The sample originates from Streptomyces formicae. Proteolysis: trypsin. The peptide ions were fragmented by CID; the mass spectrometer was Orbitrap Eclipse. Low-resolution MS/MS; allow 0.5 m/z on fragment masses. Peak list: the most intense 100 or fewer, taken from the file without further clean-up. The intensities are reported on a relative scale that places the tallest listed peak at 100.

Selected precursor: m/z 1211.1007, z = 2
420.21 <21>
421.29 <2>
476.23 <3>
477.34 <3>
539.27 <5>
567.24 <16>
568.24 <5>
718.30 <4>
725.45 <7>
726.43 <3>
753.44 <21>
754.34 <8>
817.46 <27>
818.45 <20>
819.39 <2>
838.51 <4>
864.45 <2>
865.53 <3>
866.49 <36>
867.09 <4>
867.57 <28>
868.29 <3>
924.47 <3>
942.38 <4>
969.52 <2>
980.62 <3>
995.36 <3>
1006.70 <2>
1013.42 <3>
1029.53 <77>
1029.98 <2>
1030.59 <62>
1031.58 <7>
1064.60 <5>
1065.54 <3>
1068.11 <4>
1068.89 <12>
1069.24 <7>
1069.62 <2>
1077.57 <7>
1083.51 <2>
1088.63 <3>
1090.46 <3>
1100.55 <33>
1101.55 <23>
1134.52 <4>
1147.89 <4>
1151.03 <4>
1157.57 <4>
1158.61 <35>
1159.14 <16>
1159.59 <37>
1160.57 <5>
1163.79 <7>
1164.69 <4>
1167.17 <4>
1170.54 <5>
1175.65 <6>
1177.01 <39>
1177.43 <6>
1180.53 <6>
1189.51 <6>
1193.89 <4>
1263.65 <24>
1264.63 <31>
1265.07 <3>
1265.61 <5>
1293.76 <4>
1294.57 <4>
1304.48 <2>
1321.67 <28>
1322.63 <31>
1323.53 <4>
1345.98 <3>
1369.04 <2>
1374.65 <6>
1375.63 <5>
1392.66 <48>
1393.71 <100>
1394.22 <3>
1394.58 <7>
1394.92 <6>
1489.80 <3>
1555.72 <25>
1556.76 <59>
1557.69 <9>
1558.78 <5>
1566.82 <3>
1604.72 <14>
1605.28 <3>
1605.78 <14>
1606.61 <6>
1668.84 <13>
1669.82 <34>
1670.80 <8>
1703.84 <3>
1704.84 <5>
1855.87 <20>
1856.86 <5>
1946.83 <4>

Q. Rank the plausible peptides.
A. [TMTpro]-DFWLYEYAPDVLETEAR, almost certain

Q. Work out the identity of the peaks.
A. y4 at 476.23, y6 +LE at 718.30, y7 +V at 817.46, y10 +APD at 1100.55, y11 +Y at 1263.65, y12 +E at 1392.66, y13 +Y at 1555.72, y14 +L at 1668.84, b1 +[TMTpro]-D at 420.21, b2 +F at 567.24, b3 +W at 753.44, b4 +L at 866.49, b6 +YE at 1158.61, b7 +Y at 1321.67, b9 +AP at 1489.80, b10 +D at 1604.72, b11 +V at 1703.84, y10-NH3 at 1083.51, a2 at 539.27, a3 at 725.45, a4 at 838.51, y9 or b5 at 1029.53, b1 M+1 at 421.29, b2 M+1 at 568.24, b3 M+1 at 754.34, y10 M+1 at 1101.55

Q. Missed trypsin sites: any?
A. No, none.